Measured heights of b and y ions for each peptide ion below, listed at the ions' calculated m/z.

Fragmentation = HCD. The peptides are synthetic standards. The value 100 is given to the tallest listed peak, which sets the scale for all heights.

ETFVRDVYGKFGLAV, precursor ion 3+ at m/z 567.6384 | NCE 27
118.086 57 y1
189.123 37 y2
231.098 11 b2
378.166 2 b3
427.742 14 y8++
506.297 3 y5
612.840 37 y11++
633.336 3 b5
634.392 5 y6
662.375 31 y12++
691.414 52 y7
735.909 100 y13++
786.433 21 y14++
792.414 3 b14++
847.431 13 b7
854.477 58 y8
1010.494 7 b8
1067.516 9 b9

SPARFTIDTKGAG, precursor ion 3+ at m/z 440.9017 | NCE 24
185.092 10 b2
204.098 2 y3
274.637 3 y6++
280.153 3 b5++
330.677 25 b6++
331.179 14 y7++
332.193 6 y4
387.219 8 b7++
412.230 100 b4
433.241 22 y5
444.732 8 b8++
533.288 6 y10++
548.267 63 y6
559.299 5 b5
568.807 84 y11++
587.814 3 b11++
617.333 43 y12++
660.346 33 b6
661.352 25 y7
762.399 2 y8
773.430 2 b7

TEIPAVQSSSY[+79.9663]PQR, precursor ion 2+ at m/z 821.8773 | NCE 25
231.098 17 b2
344.182 5 b3
400.230 5 y3
512.271 1 b5
566.245 2 y9++
611.340 4 b6
643.260 1 y4
650.290 100 y11++
706.832 19 y12++
730.292 2 y5
739.398 2 b7
817.324 3 y6
904.356 10 y7
1032.415 3 y8
1131.483 5 y9
1202.520 4 y10
1299.573 26 y11

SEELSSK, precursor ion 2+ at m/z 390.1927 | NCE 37
147.113 70 y1
217.082 47 b2
234.145 81 y2
321.177 100 y3
346.124 3 b3
434.261 30 y4
563.304 29 y5
692.346 6 y6